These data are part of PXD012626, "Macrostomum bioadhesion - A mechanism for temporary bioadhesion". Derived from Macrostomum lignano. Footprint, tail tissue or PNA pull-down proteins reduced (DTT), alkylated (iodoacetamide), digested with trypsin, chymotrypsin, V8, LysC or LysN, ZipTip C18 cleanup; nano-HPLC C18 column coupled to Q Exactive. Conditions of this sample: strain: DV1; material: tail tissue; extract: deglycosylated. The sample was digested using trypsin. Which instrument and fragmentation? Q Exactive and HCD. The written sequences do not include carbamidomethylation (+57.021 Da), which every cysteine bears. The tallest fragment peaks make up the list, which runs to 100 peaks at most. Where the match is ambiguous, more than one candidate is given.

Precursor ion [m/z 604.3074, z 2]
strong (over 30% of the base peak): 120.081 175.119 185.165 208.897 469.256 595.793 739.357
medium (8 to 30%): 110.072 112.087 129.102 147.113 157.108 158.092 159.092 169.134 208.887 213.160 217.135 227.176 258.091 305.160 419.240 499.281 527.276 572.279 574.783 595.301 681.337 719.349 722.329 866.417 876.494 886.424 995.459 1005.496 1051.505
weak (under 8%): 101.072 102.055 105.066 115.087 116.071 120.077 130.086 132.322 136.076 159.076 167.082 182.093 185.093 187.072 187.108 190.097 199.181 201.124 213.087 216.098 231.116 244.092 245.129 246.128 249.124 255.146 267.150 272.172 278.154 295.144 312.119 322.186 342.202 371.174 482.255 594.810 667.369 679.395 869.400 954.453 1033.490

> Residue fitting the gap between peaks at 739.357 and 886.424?
Delta = 147.067; match: phenylalanine (F) (residue mass 147.068).

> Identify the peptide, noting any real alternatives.
RPCIPDFFR
Certainty: very strong

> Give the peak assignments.
469.256: y3
120.081: immonium F
175.119: y1
739.357: b6
595.793: precursor-NH3 2+
1051.505: y8
157.108: y1-H2O
722.329: b6-NH3
112.087: immonium R-NH3
681.337: y5
595.301: precursor-H2O 2+
886.424: b7
158.092: y1-NH3
305.160: y2-NH3
527.276: b4
499.281: a4
1005.496: a8
258.091: int. PC
267.150: int. FF-CO
213.087: int. PD
1033.490: b8
954.453: y7
322.186: y2
869.400: b7-NH3
295.144: int. FF
371.174: int. PCI
185.093: int. PD-CO
Probable co-eluting peptide: VIEFFGENPR, 2+, precursor 604.31. Ions: b2 213.160, y2 272.172, b3 342.202, y5 572.279, y6 719.349, y7 866.417, y8 995.459